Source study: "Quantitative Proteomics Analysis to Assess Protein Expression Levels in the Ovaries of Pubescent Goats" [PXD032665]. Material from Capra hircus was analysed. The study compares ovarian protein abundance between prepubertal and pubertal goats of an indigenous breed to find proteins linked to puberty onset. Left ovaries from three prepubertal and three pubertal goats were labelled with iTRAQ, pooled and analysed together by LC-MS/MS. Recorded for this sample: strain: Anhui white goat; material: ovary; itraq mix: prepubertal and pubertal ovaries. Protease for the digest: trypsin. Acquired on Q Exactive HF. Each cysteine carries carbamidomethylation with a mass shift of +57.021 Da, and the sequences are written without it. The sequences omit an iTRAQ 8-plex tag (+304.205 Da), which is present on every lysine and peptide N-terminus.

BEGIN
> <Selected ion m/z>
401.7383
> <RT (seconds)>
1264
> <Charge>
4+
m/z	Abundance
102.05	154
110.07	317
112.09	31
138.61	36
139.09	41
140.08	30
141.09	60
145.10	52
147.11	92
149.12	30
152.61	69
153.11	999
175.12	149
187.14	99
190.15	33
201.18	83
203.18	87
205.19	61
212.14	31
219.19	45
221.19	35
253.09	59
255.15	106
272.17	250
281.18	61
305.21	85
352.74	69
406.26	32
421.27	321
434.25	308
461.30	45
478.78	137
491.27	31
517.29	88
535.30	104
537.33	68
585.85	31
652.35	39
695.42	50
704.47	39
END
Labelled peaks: y4++ (421.27), imm H (110.07), b1+ (434.25), y2+ (272.17), imm E (102.05), y1+ (175.12), y5++ (478.78), y2-NH3+ (255.15), b2+ (535.30), b2-H2O+ (517.29), whole tag (305.21), y3++ (352.74), y4+++ (281.18), int(DH) (253.09), y3+ (704.47), a1+ (406.26), y7++ (585.85), imm R-NH3 (112.09)
Leading candidate: ETLDHKPR
Match probability: 0.99
Elemental formula: C56[13C]14H118N20[15N]2O20
Calculated mass: 1602.9303 Da
Precursor error: -3.9 ppm
Bond coverage: 7 of 7
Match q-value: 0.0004
Measured neutral mass: 1602.924 Da